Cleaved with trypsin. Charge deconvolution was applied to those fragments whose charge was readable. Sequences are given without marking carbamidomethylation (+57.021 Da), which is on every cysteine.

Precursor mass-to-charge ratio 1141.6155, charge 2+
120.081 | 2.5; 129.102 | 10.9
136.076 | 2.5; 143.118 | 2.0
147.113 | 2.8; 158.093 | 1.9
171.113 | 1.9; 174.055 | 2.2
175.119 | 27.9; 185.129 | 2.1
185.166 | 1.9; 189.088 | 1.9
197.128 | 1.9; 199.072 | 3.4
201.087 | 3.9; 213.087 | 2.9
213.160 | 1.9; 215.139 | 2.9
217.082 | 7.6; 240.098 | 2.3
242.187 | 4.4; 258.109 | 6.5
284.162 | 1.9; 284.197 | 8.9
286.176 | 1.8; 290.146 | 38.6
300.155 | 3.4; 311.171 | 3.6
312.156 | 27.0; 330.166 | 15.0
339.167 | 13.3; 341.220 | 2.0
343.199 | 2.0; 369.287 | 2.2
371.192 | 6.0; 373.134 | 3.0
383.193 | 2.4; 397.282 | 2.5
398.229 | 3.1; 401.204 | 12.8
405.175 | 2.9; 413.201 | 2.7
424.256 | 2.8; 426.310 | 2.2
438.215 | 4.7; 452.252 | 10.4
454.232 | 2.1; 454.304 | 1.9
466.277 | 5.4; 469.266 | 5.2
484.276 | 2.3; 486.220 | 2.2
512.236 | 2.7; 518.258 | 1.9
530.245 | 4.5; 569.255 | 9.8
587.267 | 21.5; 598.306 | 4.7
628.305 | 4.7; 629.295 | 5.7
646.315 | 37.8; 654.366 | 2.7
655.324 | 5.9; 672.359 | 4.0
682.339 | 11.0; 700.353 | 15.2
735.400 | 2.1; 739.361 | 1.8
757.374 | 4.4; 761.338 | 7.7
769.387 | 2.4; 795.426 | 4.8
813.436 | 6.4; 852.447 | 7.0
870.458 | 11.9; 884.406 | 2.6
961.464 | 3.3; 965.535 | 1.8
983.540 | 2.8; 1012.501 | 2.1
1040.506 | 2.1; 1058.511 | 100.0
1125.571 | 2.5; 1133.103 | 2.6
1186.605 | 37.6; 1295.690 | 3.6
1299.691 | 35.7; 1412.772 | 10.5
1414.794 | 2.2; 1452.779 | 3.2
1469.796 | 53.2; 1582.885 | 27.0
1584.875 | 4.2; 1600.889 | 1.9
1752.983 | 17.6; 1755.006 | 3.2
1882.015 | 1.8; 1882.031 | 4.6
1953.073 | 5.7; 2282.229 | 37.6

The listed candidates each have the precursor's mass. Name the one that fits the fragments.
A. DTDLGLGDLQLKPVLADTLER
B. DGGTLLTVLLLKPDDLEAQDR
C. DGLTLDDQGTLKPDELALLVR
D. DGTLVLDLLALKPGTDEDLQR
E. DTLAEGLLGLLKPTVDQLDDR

E
Matches (b and y ions) = 2 for A, 2 for B, 1 for C, 1 for D and 26 for E.

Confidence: 99%
Explained peaks:
m/z 143.118: int GL-CO
m/z 158.093: y1-NH3
m/z 171.113: int GL
m/z 175.119: y1
m/z 185.129: int LA
m/z 189.088: a2
m/z 197.128: int TL-H2O
m/z 199.072: b2-H2O
m/z 201.087: int AE
m/z 215.139: int TL
m/z 217.082: b2
m/z 240.098: int AEG-H2O
m/z 242.187: int LK
m/z 258.109: int AEG
m/z 284.197: int GLL
m/z 286.176: int TLA
m/z 290.146: y2
m/z 300.155: int EGL
m/z 312.156: b3-H2O
m/z 330.166: b3
m/z 341.220: int GLLG
m/z 371.192: int LAEG
m/z 383.193: b4-H2O
m/z 397.282: int LLGL
m/z 401.204: b4
m/z 405.175: y3
m/z 413.201: int PTVD
m/z 512.236: b5-H2O
m/z 518.258: y4
m/z 530.245: b5
m/z 569.255: b6-H2O
m/z 587.267: b6
m/z 628.305: y5-H2O
m/z 629.295: y5-NH3
m/z 646.315: y5
m/z 672.359: a7
m/z 682.339: b7-H2O
m/z 700.353: b7
m/z 735.400: y13 2+
m/z 761.338: y6
m/z 795.426: b8-H2O
m/z 813.436: b8
m/z 852.447: b9-H2O
m/z 870.458: b9
m/z 961.464: y8
m/z 965.535: b10-H2O
m/z 983.540: b10
m/z 1040.506: y9-H2O
m/z 1058.511: y9
m/z 1133.103: p-NH3 2+
m/z 1186.605: y10
m/z 1299.691: y11
m/z 1412.772: y12
m/z 1452.779: y13-NH3
m/z 1469.796: y13
m/z 1582.885: y14
m/z 1752.983: y16
m/z 1882.031: y17
m/z 1953.073: y18
m/z 2282.229: p